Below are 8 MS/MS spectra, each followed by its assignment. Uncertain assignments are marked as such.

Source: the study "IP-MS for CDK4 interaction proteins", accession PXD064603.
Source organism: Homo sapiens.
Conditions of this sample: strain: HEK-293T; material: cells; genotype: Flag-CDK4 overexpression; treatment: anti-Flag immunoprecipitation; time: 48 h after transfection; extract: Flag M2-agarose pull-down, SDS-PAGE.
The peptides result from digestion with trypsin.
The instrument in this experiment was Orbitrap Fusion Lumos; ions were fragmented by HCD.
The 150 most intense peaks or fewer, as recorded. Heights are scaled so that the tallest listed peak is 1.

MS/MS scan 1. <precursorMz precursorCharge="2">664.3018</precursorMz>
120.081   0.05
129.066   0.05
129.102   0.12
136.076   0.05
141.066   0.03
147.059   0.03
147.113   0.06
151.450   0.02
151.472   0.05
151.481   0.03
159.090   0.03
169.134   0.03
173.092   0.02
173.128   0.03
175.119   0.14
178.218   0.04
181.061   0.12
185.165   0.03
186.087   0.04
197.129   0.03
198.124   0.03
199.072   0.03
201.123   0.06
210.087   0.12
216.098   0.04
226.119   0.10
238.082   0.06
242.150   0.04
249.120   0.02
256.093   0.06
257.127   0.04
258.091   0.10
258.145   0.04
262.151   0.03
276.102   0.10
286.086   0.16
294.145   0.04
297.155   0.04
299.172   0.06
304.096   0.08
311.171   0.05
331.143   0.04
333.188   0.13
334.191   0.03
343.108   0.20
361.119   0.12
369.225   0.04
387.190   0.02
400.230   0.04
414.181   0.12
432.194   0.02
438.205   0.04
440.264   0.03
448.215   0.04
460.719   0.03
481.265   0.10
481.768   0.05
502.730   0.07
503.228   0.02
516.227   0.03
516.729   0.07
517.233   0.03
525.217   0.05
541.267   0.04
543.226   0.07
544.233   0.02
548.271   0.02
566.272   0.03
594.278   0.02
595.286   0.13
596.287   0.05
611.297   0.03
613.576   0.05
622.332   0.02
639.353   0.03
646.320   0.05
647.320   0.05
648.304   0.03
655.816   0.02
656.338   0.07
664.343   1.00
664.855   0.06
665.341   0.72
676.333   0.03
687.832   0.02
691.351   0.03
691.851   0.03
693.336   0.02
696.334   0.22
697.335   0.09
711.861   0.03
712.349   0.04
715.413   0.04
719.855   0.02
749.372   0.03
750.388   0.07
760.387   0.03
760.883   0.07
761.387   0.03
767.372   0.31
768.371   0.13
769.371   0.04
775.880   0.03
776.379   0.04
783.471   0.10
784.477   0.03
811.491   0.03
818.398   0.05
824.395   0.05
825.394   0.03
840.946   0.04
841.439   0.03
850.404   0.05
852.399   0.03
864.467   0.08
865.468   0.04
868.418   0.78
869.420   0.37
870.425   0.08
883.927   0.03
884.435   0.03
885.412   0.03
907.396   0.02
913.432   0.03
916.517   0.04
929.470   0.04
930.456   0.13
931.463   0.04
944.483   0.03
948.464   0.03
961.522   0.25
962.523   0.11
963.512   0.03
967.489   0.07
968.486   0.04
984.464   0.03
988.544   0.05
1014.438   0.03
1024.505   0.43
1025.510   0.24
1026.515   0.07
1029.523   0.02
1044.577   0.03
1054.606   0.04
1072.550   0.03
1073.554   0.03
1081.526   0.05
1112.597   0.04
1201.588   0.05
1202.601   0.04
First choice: E(+14.02)C(+57.02)GVTATFDASR
Estimated probability: 0.90
Error: +1.2 ppm
Protein match: Protein numb homolog (NUMB, P49757)
Interpreted peaks: [(120.081, "immonium F"), (173.092, "internal-TA"), (173.128, "internal-VT-CO"), (175.119, "y1+"), (201.123, "internal-VT"), (258.145, "internal-GVT"), (262.151, "y2+"), (276.102, "a2+"), (286.086, "b2-H2O+"), (304.096, "b2+"), (333.188, "y3+"), (334.191, "y3+ isotope"), (343.108, "b3-H2O+"), (361.119, "b3+"), (448.215, "y4+"), (543.226, "b5-H2O+"), (544.233, "b5-H2O+ isotope"), (595.286, "y5+"), (596.287, "y5+ isotope"), (696.334, "y6+"), (697.335, "y6+ isotope"), (767.372, "y7+"), (768.371, "y7+ isotope"), (769.371, "y7+ 2nd isotope"), (850.404, "y8-H2O+"), (868.418, "y8+"), (869.420, "y8+ isotope"), (870.425, "y8+ 2nd isotope"), (967.489, "y9+"), (968.486, "y9+ isotope"), (1024.505, "y10+"), (1025.510, "y10+ isotope"), (1026.515, "y10+ 2nd isotope")]

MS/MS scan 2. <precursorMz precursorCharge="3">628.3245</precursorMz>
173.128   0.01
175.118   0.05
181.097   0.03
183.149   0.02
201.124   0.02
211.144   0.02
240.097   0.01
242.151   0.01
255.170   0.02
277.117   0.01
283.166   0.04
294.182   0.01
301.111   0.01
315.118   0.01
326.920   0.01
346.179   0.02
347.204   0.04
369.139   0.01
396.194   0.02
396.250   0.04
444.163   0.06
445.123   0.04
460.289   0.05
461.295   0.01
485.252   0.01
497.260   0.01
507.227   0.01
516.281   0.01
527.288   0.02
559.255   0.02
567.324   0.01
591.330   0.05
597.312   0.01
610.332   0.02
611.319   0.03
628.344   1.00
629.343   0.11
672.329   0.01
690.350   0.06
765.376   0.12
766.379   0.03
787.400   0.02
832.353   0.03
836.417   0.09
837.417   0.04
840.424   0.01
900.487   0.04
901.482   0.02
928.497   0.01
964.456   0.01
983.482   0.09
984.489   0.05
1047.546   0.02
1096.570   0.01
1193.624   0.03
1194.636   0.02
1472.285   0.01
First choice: LGAGDLYPLFAC(+71.04)MLTAR
Estimated probability: 0.90
Error: +1.9 ppm
Protein match: AarF domain-containing protein kinase 1 (ADCK1, Q86TW2)
Interpreted peaks: [(175.118, "y1+"), (183.149, "internal-PL-CO"), (211.144, "internal-PL"), (242.151, "b3+"), (346.179, "internal-MLT"), (347.204, "y3+"), (396.194, "b5-H2O+"), (460.289, "y4+"), (461.295, "y4+ isotope"), (527.288, "b6+"), (591.330, "y5+"), (597.312, "y10++"), (672.329, "b7-H2O+"), (690.350, "b7+"), (765.376, "y6+"), (766.379, "y6+ isotope"), (787.400, "b8+"), (836.417, "y7+"), (837.417, "y7+ isotope"), (900.487, "b9+"), (983.482, "y8+"), (984.489, "y8+ isotope"), (1047.546, "b10+"), (1096.570, "y9+"), (1193.624, "y10+"), (1194.636, "y10+ isotope")]

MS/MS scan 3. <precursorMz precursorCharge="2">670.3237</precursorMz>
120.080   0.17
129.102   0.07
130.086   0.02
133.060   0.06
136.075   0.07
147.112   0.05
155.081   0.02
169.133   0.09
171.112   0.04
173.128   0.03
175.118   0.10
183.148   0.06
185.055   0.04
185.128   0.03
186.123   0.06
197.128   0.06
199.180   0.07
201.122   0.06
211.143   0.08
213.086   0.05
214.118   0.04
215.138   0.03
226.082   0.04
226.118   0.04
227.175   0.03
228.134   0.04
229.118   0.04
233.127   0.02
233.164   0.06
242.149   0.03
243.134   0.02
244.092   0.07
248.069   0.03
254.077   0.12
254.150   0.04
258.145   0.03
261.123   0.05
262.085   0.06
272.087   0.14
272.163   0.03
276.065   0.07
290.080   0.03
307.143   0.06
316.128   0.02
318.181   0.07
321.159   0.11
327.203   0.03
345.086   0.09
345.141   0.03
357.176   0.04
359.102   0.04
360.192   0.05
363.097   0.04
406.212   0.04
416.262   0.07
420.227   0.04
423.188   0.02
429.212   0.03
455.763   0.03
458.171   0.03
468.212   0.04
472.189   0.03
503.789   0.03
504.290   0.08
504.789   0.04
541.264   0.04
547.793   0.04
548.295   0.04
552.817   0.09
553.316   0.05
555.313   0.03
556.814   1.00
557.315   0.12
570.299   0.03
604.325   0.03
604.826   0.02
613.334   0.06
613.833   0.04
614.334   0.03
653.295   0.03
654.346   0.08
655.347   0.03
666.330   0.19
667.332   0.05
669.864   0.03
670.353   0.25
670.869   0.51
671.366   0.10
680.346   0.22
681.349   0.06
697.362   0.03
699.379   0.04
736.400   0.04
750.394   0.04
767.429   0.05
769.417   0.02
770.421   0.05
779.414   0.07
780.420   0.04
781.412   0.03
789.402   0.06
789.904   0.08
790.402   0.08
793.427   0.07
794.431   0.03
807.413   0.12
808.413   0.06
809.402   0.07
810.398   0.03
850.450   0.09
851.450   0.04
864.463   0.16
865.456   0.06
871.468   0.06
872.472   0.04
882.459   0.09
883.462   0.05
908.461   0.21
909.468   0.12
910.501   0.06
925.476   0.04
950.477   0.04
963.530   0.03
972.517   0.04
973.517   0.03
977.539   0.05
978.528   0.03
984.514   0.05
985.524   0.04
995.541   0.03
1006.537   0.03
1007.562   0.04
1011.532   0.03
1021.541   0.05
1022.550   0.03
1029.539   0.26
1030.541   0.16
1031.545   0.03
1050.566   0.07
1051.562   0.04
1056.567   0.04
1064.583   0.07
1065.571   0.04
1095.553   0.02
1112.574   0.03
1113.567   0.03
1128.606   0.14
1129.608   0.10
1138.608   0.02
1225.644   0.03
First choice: DC(+57.02)SIALPYVC(+71.04)K
Estimated probability: 0.40
Interpreted peaks: [(129.102, "y1-H2O+"), (130.086, "y1-NH3+"), (136.075, "immonium Y"), (147.112, "y1+"), (248.069, "a2+"), (276.065, "b2+"), (321.159, "y2+"), (345.086, "b3-H2O+"), (363.097, "b3+"), (420.227, "y3+"), (458.171, "b4-H2O+"), (680.346, "y5+"), (681.349, "y5+ isotope"), (793.427, "y6+"), (794.431, "y6+ isotope"), (864.463, "y7+"), (977.539, "y8+"), (1064.583, "y9+")]

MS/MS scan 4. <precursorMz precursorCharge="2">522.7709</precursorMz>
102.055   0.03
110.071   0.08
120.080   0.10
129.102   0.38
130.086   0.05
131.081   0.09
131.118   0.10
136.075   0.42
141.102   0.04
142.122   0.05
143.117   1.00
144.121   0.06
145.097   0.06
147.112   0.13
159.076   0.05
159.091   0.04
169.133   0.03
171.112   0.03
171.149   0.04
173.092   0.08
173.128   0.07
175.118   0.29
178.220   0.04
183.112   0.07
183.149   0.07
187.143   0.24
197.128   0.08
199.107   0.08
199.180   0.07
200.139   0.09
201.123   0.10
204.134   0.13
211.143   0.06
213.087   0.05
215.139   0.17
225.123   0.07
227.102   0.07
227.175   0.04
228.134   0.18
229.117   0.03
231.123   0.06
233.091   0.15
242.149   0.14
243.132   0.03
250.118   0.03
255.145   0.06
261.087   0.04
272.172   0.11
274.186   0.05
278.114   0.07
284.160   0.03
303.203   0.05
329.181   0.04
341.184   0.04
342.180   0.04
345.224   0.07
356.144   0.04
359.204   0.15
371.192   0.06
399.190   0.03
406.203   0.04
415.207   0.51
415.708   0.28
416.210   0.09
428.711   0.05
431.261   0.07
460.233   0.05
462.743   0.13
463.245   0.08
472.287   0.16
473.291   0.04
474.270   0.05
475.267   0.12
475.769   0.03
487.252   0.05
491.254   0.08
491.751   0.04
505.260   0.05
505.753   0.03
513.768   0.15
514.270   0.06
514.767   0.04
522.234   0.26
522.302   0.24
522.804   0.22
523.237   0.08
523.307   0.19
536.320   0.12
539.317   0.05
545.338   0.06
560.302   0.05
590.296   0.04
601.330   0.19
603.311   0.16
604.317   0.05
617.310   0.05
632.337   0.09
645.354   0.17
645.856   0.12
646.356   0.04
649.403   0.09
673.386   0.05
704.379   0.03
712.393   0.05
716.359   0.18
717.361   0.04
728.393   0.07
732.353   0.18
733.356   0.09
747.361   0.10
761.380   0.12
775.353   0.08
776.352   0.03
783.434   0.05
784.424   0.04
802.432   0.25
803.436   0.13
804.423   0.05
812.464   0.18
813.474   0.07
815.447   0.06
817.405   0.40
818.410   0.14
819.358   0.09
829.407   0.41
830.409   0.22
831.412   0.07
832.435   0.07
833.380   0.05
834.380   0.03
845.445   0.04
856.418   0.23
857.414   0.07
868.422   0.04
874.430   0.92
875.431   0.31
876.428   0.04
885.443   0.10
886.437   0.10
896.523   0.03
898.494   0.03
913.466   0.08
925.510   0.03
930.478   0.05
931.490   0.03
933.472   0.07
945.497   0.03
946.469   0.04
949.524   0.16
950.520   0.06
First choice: (+57.02)-LGTDEISPR
Estimated probability: 0.85
Error: +2.4 ppm
Protein match: Unconventional myosin-Ic (MYO1C, O00159)
Interpreted peaks: [(102.055, "immonium E"), (143.117, "a1+"), (144.121, "a1+ isotope"), (171.112, "b1+"), (175.118, "y1+"), (200.139, "a2+"), (228.134, "b2+"), (255.145, "y2-NH3+"), (272.172, "y2+"), (329.181, "b3+"), (342.180, "y3-NH3+"), (359.204, "y3+"), (428.711, "y8-H2O++"), (472.287, "y4+"), (473.291, "y4+ isotope"), (513.768, "parent-H2O++"), (514.270, "parent-H2O++ isotope"), (514.767, "parent-H2O++ 2nd isotope"), (601.330, "y5+"), (716.359, "y6+"), (717.361, "y6+ isotope"), (817.405, "y7+"), (818.410, "y7+ isotope"), (856.418, "y8-H2O+"), (857.414, "y8-H2O+ isotope"), (874.430, "y8+"), (875.431, "y8+ isotope"), (876.428, "y8+ 2nd isotope")]

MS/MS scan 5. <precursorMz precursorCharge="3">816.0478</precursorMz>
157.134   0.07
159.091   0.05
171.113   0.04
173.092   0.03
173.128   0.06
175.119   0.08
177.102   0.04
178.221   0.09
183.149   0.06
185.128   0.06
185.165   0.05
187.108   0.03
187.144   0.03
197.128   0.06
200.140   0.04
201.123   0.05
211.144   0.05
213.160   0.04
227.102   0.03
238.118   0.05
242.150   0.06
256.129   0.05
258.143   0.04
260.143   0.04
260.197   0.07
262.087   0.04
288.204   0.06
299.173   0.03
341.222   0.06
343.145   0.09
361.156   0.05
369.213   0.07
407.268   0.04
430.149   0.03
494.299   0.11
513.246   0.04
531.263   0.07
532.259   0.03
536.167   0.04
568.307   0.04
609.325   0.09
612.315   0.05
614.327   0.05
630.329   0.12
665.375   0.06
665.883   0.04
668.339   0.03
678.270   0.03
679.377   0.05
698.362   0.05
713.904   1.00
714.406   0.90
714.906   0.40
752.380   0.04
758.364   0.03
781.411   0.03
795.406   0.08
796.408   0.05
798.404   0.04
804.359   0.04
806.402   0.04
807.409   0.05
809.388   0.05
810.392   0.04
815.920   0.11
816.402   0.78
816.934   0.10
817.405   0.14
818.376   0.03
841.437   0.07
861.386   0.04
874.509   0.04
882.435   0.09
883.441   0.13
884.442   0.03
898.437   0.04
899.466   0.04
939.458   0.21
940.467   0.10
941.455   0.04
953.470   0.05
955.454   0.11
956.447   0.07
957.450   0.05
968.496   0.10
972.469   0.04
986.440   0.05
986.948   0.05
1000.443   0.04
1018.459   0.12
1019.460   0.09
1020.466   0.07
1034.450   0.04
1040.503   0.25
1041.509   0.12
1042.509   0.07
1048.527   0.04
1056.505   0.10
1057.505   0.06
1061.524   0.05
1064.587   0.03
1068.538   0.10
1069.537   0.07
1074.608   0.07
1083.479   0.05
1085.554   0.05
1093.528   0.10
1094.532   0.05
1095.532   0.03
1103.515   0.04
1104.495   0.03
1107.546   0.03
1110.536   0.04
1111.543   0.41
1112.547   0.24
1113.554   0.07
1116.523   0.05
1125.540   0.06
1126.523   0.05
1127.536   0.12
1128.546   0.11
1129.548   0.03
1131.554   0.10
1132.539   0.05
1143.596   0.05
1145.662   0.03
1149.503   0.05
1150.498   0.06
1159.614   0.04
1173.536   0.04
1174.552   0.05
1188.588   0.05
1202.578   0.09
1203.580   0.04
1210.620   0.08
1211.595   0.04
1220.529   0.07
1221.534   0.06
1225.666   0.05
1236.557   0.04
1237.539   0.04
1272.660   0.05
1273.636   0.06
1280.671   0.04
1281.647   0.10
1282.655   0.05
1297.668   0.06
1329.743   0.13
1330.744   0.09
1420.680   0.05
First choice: VSC(+71.04)LGVTDDGM(+15.99)AVATGSWDSFLK
Estimated probability: 0.60
Interpreted peaks: [(159.091, "immonium W"), (187.108, "b2+"), (242.150, "internal-AVA"), (258.143, "internal-GVT"), (260.197, "y2+"), (343.145, "b3-H2O+"), (361.156, "b3+"), (407.268, "y3+"), (494.299, "y4+"), (513.246, "b5-H2O+"), (531.263, "b5+"), (609.325, "y5+"), (612.315, "b6-H2O+"), (630.329, "b6+"), (795.406, "y6+"), (796.408, "y6+ isotope"), (882.435, "y7+"), (939.458, "y8+"), (940.467, "y8+ isotope"), (1000.443, "b10-H2O+"), (1018.459, "b10+"), (1019.460, "b10+ isotope"), (1020.466, "b10+ 2nd isotope"), (1040.503, "y9+"), (1041.509, "y9+ isotope"), (1042.509, "y9+ 2nd isotope"), (1093.528, "y10-H2O+"), (1094.532, "y10-H2O+ isotope"), (1095.532, "y10-H2O+ 2nd isotope"), (1111.543, "y10+"), (1112.547, "y10+ isotope"), (1113.554, "y10+ 2nd isotope"), (1210.620, "y11+"), (1281.647, "y12+"), (1282.655, "y12+ isotope")]

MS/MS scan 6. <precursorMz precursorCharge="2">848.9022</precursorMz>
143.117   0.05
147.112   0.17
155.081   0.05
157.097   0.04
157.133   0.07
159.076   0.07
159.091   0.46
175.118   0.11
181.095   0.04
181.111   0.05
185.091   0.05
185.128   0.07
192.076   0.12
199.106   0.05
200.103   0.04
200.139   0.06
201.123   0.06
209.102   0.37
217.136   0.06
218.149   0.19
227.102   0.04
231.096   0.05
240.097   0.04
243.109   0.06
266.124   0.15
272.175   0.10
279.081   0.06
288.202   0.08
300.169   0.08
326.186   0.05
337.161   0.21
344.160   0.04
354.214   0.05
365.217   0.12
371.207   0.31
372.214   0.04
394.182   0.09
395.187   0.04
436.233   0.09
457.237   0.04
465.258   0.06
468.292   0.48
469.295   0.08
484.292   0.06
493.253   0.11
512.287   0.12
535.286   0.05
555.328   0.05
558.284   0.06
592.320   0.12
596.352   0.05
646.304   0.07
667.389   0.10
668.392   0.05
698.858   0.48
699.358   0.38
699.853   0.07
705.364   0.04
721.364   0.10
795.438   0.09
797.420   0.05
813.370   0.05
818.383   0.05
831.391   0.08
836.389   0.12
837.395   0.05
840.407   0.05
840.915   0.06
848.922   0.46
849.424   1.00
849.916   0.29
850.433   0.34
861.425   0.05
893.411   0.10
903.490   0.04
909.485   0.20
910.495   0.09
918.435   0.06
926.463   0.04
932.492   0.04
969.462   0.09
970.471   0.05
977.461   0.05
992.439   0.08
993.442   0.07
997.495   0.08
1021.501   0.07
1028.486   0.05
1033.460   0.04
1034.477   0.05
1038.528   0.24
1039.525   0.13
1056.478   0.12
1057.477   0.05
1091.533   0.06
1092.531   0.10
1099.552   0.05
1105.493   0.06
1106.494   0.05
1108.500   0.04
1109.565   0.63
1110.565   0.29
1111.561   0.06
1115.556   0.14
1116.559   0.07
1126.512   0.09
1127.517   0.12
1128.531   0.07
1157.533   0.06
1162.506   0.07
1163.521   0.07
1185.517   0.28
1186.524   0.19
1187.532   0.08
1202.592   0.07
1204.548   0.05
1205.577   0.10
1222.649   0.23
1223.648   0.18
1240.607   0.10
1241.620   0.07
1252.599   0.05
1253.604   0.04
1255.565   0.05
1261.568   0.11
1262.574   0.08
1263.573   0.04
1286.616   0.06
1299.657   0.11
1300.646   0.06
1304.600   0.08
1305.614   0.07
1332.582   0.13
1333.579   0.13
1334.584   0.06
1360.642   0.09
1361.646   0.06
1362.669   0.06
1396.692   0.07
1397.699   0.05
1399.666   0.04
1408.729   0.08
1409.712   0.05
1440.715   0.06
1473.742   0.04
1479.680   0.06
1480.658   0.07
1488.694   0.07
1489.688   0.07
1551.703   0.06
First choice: AHQVVE(+57.02)DGYEFFAK
Estimated probability: 0.50
Interpreted peaks: [(147.112, "y1+"), (181.111, "a2+"), (200.139, "y2-H2O+"), (201.123, "y2-NH3+"), (209.102, "b2+"), (218.149, "y2+"), (337.161, "b3+"), (365.217, "y3+"), (436.233, "b4+"), (512.287, "y4+"), (721.364, "b6+"), (813.370, "y13++"), (818.383, "b7-H2O+"), (836.389, "b7+"), (837.395, "b7+ isotope"), (861.425, "y7+"), (893.411, "b8+"), (1028.486, "a9+"), (1056.478, "b9+"), (1057.477, "b9+ isotope"), (1162.506, "y9+"), (1185.517, "b10+"), (1186.524, "b10+ isotope"), (1187.532, "b10+ 2nd isotope"), (1261.568, "y10+"), (1262.574, "y10+ isotope"), (1263.573, "y10+ 2nd isotope"), (1332.582, "b11+"), (1333.579, "b11+ isotope"), (1334.584, "b11+ 2nd isotope"), (1360.642, "y11+"), (1361.646, "y11+ isotope"), (1488.694, "y12+"), (1489.688, "y12+ isotope")]

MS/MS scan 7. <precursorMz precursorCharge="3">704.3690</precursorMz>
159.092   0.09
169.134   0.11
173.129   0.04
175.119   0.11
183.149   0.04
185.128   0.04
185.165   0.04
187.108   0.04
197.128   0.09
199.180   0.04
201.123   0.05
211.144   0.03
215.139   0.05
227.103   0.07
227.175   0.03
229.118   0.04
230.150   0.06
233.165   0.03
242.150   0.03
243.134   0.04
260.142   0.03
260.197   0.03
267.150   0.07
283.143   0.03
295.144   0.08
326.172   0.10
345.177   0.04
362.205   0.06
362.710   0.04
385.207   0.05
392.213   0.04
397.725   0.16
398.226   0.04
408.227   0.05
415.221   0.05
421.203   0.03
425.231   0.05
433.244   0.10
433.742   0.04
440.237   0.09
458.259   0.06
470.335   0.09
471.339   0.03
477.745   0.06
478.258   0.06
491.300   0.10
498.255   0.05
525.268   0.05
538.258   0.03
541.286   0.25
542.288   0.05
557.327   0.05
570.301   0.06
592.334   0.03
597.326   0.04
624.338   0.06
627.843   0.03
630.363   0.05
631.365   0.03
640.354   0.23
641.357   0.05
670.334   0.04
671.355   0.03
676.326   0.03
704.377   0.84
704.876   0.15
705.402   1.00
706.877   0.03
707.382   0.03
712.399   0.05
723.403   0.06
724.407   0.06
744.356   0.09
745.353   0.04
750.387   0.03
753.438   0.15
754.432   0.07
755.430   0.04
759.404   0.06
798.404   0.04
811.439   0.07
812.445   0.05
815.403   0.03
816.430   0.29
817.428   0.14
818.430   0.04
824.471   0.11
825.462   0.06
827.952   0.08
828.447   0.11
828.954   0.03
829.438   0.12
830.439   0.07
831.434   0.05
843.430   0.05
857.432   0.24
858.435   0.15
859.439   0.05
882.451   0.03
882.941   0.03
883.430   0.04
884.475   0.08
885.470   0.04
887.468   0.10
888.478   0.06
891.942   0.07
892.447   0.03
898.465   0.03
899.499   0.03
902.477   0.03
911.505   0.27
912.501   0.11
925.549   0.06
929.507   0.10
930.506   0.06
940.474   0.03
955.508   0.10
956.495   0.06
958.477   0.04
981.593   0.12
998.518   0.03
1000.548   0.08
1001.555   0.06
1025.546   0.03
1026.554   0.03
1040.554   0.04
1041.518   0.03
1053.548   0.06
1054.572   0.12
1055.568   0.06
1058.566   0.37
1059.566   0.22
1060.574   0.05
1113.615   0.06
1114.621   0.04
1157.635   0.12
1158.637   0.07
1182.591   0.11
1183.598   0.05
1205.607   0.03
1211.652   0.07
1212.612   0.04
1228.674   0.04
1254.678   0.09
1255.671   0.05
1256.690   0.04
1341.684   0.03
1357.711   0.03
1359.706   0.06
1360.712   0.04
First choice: GNRLEC(+71.04)LPVELGEC(+57.02)PLLK
Estimated probability: 0.75
Interpreted peaks: [(260.197, "y2+"), (326.172, "internal-PVE"), (470.335, "y4+"), (471.339, "y4+ isotope"), (477.745, "b8++"), (570.301, "b5+"), (627.843, "y11++"), (630.363, "y5+"), (631.365, "y5+ isotope"), (704.377, "parent+++"), (744.356, "b6+"), (745.353, "b6+ isotope"), (759.404, "y6+"), (816.430, "y7+"), (817.428, "y7+ isotope"), (818.430, "y7+ 2nd isotope"), (829.438, "a7+"), (830.439, "a7+ isotope"), (857.432, "b7+"), (858.435, "b7+ isotope"), (859.439, "b7+ 2nd isotope"), (911.505, "y8-H2O+"), (912.501, "y8-H2O+ isotope"), (929.507, "y8+"), (930.506, "y8+ isotope"), (1040.554, "y9-H2O+"), (1041.518, "y9-NH3+"), (1053.548, "b9+"), (1058.566, "y9+"), (1059.566, "y9+ isotope"), (1060.574, "y9+ 2nd isotope"), (1157.635, "y10+"), (1158.637, "y10+ isotope"), (1182.591, "b10+"), (1183.598, "b10+ isotope"), (1254.678, "y11+"), (1255.671, "y11+ isotope")]

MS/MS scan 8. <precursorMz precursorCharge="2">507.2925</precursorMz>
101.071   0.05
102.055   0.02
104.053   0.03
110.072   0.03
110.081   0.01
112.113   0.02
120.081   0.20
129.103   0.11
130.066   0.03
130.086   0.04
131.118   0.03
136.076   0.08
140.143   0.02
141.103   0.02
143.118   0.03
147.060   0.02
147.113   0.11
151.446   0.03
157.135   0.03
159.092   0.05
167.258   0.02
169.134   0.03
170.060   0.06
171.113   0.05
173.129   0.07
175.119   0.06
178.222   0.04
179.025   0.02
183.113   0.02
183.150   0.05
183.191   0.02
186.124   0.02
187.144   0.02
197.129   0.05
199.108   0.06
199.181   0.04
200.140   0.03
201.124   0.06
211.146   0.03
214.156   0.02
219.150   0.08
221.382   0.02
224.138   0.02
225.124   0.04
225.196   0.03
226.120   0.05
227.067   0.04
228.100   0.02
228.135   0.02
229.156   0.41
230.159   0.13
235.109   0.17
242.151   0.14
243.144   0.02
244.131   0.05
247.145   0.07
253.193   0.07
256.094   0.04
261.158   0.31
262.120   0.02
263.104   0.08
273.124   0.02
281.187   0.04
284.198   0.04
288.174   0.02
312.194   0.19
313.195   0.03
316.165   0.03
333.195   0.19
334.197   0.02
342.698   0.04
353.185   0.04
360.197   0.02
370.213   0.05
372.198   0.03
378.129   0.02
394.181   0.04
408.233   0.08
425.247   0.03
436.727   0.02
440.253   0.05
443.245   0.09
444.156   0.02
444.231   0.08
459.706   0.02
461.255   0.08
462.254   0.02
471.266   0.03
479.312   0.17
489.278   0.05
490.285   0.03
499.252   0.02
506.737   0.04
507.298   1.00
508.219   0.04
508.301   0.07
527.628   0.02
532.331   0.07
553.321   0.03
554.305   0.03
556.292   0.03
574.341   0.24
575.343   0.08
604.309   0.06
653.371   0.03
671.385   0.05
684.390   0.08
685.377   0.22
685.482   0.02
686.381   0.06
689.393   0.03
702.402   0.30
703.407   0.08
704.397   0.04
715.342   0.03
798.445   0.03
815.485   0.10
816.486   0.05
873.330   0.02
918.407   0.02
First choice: (+27.99)-GLLQLQWK
Estimated probability: 0.90
Error: -0.1 ppm
Protein match: Mitochondrial import receptor subunit TOM70 (TOMM70, O94826)
Interpreted peaks: [(101.071, "immonium Q"), (129.103, "y1-H2O+"), (130.086, "y1-NH3+"), (147.113, "y1+"), (159.092, "immonium W"), (171.113, "a2+"), (199.108, "b2+"), (284.198, "a3+"), (312.194, "b3+"), (313.195, "b3+ isotope"), (316.165, "y2-NH3+"), (333.195, "y2+"), (334.197, "y2+ isotope"), (370.213, "internal-QLQ"), (440.253, "b4+"), (443.245, "y3-H2O+"), (444.231, "y3-NH3+"), (461.255, "y3+"), (462.254, "y3+ isotope"), (507.298, "parent++"), (556.292, "internal-QLQW"), (574.341, "y4+"), (575.343, "y4+ isotope"), (685.377, "y5-NH3+"), (686.381, "y5-NH3+ isotope"), (702.402, "y5+"), (703.407, "y5+ isotope"), (815.485, "y6+"), (816.486, "y6+ isotope")]